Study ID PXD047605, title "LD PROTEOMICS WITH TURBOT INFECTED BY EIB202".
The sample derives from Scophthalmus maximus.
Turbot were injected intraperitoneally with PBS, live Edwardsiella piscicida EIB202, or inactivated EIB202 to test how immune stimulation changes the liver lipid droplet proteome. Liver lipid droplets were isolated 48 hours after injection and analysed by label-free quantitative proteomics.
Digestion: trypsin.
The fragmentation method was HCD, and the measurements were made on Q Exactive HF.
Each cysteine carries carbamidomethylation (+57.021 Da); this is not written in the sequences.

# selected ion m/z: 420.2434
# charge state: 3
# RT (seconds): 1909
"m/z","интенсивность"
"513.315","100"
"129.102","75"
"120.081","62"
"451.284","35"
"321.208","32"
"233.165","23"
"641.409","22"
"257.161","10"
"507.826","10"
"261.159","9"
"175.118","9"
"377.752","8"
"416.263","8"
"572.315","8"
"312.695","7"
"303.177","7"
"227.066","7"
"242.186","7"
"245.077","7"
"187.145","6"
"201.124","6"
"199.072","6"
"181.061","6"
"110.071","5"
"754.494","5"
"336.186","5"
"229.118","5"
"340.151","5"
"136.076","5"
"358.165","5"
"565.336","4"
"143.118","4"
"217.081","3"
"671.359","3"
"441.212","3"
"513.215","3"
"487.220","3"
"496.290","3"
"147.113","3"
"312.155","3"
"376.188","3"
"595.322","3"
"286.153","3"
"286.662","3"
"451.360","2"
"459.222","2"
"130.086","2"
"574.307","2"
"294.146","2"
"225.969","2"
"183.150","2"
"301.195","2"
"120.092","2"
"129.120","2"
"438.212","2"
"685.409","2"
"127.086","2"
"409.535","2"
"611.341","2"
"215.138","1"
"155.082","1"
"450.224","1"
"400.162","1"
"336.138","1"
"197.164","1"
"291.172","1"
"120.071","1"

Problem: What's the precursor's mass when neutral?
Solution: 1257.708 Da, i.e. (m/z − 1.00728) × 3.

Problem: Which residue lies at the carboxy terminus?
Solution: R, arginine.

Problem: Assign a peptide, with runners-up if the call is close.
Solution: EDLFIKPIQR (secure, 99%)

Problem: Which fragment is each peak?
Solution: y(1) 175.118, y(2) 303.177, y(3) 416.263, y(4) 513.315, y(4)(2+) 257.161, y(5) 641.409, y(5)(2+) 321.208, y(6) 754.494, y(6)(2+) 377.752, y(7)(2+) 451.284, y(7)(3+) 301.195, y(8)(2+) 507.826, y(9)(2+) 565.336, b(2) 245.077, b(3) 358.165, y(2)-NH3 286.153, y(4)-NH3 496.290, y(5)-NH3(2+) 312.695, b(2)-H2O 227.066, b(3)-H2O 340.151, b(4)-H2O 487.220, a(2) 217.081, int. DL-CO 201.124, int. DL 229.118, int. LF-CO 233.165, int. IK 242.186, int. LF 261.159, int. DLF 376.188, F immonium 120.081